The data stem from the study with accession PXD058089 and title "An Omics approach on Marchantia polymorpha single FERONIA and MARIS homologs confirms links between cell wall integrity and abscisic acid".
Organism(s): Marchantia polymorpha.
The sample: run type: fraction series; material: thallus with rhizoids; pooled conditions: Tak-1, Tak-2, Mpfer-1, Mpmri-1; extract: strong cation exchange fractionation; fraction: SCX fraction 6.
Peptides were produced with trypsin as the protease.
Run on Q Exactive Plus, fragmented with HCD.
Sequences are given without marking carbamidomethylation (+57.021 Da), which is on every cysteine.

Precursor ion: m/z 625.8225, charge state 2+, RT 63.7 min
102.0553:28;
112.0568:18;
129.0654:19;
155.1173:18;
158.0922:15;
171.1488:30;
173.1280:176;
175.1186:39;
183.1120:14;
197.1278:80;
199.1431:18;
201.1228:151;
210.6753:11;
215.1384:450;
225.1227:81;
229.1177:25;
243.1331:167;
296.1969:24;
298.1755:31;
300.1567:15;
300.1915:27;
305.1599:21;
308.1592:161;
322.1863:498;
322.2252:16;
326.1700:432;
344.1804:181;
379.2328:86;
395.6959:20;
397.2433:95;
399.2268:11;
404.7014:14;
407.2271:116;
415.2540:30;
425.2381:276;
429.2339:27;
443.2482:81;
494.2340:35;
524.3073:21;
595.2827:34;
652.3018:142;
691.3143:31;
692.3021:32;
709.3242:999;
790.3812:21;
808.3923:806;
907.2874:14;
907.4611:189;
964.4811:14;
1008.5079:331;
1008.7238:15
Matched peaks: [(175.1186, "y1"), (322.1863, "y2"), (494.2340, "y4"), (595.2827, "y5"), (652.3018, "y6"), (709.3242, "y7"), (808.3923, "y8"), (404.7014, "y8++"), (907.4611, "y9"), (1008.5079, "y10"), (243.1331, "b2"), (344.1804, "b3"), (443.2482, "b4"), (158.0922, "y1-NH3"), (305.1599, "y2-NH3"), (691.3143, "y7-H2O"), (692.3021, "y7-NH3"), (790.3812, "y8-H2O"), (395.6959, "y8-H2O++"), (225.1227, "b2-H2O"), (326.1700, "b3-H2O"), (425.2381, "b4-H2O"), (524.3073, "b5-H2O"), (102.0553, "a1"), (215.1384, "a2"), (415.2540, "a4"), (171.1488, "internal VV-CO"), (173.1280, "internal TV-CO"), (183.1120, "internal TV-H2O"), (199.1431, "internal VV"), (201.1228, "internal TV"), (300.1915, "internal TVV")]
Likeliest peptide: EITVVGGTGDFR
Posterior probability: 0.99
Mods: none
Formula: C54H87N15O19
Theoretical neutral mass: 1249.6303 Da
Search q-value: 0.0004
Precursor neutral mass: 1249.630 Da
Order taken from the database: E1-I2, G9-D10